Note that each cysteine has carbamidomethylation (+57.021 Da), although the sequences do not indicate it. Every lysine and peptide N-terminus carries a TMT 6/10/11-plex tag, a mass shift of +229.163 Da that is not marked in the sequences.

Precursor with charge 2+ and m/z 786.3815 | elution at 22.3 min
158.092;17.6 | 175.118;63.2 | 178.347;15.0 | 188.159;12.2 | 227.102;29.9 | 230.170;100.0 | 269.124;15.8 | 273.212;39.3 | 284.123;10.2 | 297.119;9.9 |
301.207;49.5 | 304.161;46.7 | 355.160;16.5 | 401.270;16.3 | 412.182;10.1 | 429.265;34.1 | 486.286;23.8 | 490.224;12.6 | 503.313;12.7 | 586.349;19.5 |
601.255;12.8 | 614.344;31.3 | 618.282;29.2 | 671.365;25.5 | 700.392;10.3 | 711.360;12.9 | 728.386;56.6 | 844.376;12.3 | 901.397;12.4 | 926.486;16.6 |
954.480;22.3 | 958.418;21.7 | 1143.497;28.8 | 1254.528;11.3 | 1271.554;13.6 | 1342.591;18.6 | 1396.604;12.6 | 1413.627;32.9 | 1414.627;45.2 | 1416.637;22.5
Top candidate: AQGQGGPEQGEER
Confidence: 99%
Modifications: only the fixed ones
Formula: C60[13C]4H103N20[15N]O25
Calculated mass: 1570.7539 Da
Error: -3.4 ppm
Intensity explained: 80%
Bonds covered: 10 of 12
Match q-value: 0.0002
Fragment ions: 175.118 [y1 +R]; 304.161 [y2 +E]; 490.224 [y4 +GE]; 618.282 [y5 +Q]; 844.376 [y7 +PE]; 901.397 [y8 +G]; 958.418 [y9 +G]; 1143.497 [y11 +GQ]; 1271.554 [y12 +Q]; 301.207 [b1 +A]; 429.265 [b2 +Q]; 486.286 [b3 +G]; 614.344 [b4 +Q]; 671.365 [b5 +G]; 728.386 [b6 +G]; 954.480 [b8 +PE]; 158.092 [y1-NH3]; 601.255 [y5-NH3]; 1254.528 [y12-NH3]; 711.360 [b6-NH3]; 273.212 [a1]; 401.270 [a2]; 586.349 [a4]; 700.392 [a6]; 926.486 [a8]; 227.102 [int PE]; 284.123 [int GPE]; 355.160 [int PEQ]; 412.182 [int GPEQ]; 230.170 [intact tag]

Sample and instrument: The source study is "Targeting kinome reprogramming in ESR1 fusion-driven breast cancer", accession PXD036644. The study's record names Homo sapiens and Mus musculus. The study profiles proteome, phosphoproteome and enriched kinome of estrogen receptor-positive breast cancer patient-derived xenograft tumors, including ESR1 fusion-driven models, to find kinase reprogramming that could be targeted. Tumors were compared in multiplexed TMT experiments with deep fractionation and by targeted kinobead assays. The sample: material: patient-derived xenograft tumor; clinical group: ER-positive breast cancer; fraction: 04. Proteolysis: trypsin. Peptides were fragmented with HCD and the spectra were recorded on LTQ Orbitrap.